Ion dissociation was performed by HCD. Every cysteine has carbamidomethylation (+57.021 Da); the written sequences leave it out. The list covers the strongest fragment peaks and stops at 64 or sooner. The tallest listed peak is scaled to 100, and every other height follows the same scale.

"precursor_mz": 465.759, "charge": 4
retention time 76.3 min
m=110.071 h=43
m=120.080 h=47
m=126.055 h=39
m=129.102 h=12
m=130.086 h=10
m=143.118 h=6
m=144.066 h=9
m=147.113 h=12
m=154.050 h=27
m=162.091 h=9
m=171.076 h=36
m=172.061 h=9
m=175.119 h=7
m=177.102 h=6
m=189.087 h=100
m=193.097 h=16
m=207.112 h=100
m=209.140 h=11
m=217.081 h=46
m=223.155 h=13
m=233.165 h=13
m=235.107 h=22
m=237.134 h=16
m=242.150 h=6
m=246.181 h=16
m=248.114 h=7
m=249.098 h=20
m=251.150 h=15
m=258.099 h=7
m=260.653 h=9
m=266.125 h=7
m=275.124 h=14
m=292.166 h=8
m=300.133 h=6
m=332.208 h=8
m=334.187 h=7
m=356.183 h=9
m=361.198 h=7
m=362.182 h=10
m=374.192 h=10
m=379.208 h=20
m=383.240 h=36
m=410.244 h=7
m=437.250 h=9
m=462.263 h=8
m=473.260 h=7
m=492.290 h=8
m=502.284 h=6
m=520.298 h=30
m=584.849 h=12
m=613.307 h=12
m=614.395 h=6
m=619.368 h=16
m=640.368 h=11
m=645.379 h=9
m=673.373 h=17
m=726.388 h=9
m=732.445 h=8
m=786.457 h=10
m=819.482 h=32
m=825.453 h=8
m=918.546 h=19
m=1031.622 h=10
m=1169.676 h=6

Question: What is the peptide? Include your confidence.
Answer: SESFIQHIVSLVHHVK (confidence 99%)

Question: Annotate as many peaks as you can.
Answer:
- 110.071: immonium H
- 120.080: immonium F
- 129.102: y1-H2O
- 130.086: y1-NH3
- 147.113: y1
- 189.087: a2
- 207.112: int. SF-CO
- 209.140: int. VH-CO
- 217.081: b2
- 223.155: int. HI-CO
- 235.107: int. SF
- 237.134: int. VH
- 242.150: int. IQ
- 246.181: y2
- 251.150: int. HI
- 260.653: y4++
- 266.125: int. QH
- 275.124: int. HH
- 374.192: int. VHH
- 379.208: int. IQH
- 383.240: y3
- 410.244: y7++
- 437.250: int. HIVS
- 473.260: int. VHHV
- 492.290: int. IQHI
- 502.284: y4-H2O
- 520.298: y4
- 584.849: y10++
- 619.368: y5
- 640.368: y11-NH3++
- 732.445: y6
- 819.482: y7
- 918.546: y8

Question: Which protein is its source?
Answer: Bcl-2-associated transcription factor 1 (BCLAF1, Q9NYF8), residues 602 to 617.

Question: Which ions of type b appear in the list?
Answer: b2.

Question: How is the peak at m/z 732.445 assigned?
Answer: The identity of the m/z 732.445 peak is y6: the last 6 residues (LVHHVK), charge 1+.